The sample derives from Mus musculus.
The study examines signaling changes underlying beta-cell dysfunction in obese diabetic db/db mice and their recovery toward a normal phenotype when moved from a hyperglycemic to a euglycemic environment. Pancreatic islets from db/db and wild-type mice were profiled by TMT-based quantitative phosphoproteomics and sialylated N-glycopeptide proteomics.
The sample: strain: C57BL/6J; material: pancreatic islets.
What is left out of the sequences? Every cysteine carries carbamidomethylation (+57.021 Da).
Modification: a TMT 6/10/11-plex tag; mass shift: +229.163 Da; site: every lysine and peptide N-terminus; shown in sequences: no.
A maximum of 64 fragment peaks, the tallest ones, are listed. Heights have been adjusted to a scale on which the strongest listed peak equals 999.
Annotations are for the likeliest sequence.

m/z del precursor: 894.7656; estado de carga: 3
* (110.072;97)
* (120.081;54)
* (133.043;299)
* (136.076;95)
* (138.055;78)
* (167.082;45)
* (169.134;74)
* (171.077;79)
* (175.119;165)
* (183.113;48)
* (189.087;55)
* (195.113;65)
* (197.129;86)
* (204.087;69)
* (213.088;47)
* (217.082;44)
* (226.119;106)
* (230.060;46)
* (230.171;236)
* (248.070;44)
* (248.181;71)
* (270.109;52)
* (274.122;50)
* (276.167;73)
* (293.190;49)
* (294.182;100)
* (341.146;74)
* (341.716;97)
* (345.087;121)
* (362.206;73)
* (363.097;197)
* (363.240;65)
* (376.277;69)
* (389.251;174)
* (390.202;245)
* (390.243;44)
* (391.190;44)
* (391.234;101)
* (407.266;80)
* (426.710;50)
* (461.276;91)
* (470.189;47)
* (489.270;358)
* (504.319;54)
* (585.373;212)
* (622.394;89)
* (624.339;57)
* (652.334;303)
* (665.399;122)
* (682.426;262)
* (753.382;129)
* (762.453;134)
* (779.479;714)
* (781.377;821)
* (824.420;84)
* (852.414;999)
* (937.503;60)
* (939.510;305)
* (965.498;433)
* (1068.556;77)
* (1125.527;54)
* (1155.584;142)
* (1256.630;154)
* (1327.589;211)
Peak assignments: y1 +R at 175.119, y2 +T at 276.167, y3 +I at 389.251, y5 +PV at 585.373, y5(2+) at 293.190, y6 +P at 682.426, y6(2+) at 341.716, y7 +P at 779.479, y7(2+) at 390.243, y8 +C at 939.510, y9 +E at 1068.556, y10 +S at 1155.584, y11 +T at 1256.630, b1 +C at 390.202, b2 +V at 489.270, b3 +Y at 652.334, b4 +E at 781.377, b5 +A at 852.414, b6 +L at 965.498, b7 +C at 1125.527, b9 +SN[+0.9840] at 1327.589, y6-NH3 at 665.399, y7-NH3 at 762.453, a1 at 362.206, a2 at 461.276, a3 at 624.339, a4 at 753.382, a5 at 824.420, a6 at 937.503, int PV-CO at 169.134, int TS-H2O at 171.077, int TS at 189.087, int PP at 195.113, int PV at 197.129, int SE at 217.082, int CS-H2O at 230.060, int CS at 248.070, int LC at 274.122, int PPV at 294.182, int CSN[+0.9840]-H2O at 345.087, int CSN[+0.9840] at 363.097, int PPPV at 391.234, int PPVI at 407.266, int PPPVI at 504.319, imm(C(cam)) at 133.043, imm(Y) at 136.076, whole tag at 230.171
Assignment: CVYEALCSN[+0.9840]VTSECPPPVITR
Match confidence: confident, 99%
Also possible: none close
Modified residues: deamidation on N9; Error: +1.8 ppm; Intensity explained: 88%; Order not shown by the fragments: S8-N9, P17-V18